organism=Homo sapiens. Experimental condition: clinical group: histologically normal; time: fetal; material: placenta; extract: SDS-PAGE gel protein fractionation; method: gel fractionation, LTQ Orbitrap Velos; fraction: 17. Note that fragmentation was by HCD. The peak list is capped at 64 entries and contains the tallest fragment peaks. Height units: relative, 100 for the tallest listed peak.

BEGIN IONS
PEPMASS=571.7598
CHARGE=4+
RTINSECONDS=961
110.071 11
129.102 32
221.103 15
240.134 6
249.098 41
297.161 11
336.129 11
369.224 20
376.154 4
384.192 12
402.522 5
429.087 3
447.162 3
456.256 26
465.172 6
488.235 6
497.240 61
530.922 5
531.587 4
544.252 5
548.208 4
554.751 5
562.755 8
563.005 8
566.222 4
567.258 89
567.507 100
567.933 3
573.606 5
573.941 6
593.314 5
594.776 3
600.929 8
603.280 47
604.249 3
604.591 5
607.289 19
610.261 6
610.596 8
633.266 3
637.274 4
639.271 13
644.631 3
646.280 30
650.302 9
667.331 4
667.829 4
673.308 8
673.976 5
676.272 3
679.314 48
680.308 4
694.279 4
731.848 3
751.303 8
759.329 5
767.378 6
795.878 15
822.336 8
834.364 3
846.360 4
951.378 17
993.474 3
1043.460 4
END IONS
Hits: {"(-17.03)-QHSETQGAEKPDPESSHSPPR": "near certain, 99%"}
Modified residues: cyclisation to pyroglutamate on the N-terminus
Chemical formula: C94H142N30O37
Calculated monoisotopic mass: 2283.0152 Da
Explained intensity: 86%
Cleavages seen: 15 of 20
Precursor neutral mass: 2283.010 Da
Order not shown by the fragments: Q1-H2, P13-E14, P19-R21
Identified fragments:
- 369.224: y3+
- 456.256: y4+
- 593.314: y5+
- 297.161: y5++
- 767.378: y7+
- 384.192: y7++
- 993.474: y9+
- 497.240: y9++
- 554.751: y10++
- 603.280: y11++
- 402.522: y11+++
- 667.331: y12++
- 731.848: y13++
- 488.235: y13+++
- 795.878: y15++
- 530.922: y15+++
- 573.606: y16+++
- 607.289: y17+++
- 650.302: y18+++
- 679.314: y19+++
- 249.098: b2+
- 336.129: b3+
- 465.172: b4+
- 566.222: b5+
- 694.279: b6+
- 751.303: b7+
- 376.154: b7++
- 822.336: b8+
- 951.378: b9+
- 646.280: b12++
- 759.329: b14++
- 846.360: b16++
- 610.261: b17+++
- 639.271: b18+++
- 447.162: b4-H2O+
- 548.208: b5-H2O+
- 676.272: b6-H2O+
- 637.274: b12-H2O++
- 221.103: a2+
- 567.258: prec-H2O++++
- 567.507: prec-NH3++++
- 110.071: immonium H
- 573.941: y16+++ M+1
- 610.596: b17+++ M+1
- 667.829: y12++ M+1